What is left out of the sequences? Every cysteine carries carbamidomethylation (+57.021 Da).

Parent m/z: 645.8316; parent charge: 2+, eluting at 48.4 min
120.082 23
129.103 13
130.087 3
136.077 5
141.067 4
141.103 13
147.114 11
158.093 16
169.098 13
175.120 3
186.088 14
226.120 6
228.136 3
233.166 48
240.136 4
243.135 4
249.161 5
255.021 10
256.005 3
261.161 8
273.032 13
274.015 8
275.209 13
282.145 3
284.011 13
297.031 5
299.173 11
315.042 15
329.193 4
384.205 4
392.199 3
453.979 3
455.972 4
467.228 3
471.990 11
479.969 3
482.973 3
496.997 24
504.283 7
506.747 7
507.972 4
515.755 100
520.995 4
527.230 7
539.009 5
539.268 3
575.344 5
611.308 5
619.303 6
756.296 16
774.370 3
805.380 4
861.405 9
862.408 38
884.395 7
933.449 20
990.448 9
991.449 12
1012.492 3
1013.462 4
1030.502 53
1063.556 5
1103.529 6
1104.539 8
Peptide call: FIPAGWDNDKK - 99%
Theoretical neutral mass: 1289.6404 Da; Mass error: +6.4 ppm; Bonds covered: 7 of 10; From protein: Cytoplasmic dynein 1 light intermediate chain 1 (DYNC1LI1, Q9Y6G9); Protein positions: 322-332; Species: Homo sapiens; Residues the ladder does not order: F1-I2, G5-W6, N8-D9
Peak identities: 147.114 y1 | 275.209 y2 | 504.283 y4 | 619.303 y5 | 862.408 y7 | 933.449 y8 | 467.228 y8^2 | 1030.502 y9 | 515.755 y9^2 | 261.161 b2 | 129.103 y1-H2O | 130.087 y1-NH3 | 1012.492 y9-H2O | 506.747 y9-H2O^2 | 884.395 b8-NH3 | 233.166 a2 | 141.103 int. PA-CO | 169.098 int. PA | 226.120 int. PAG | 527.230 int. PAGWD | 120.082 immonium F

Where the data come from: The sample was sourced from Homo sapiens. Fragment ions were generated by HCD.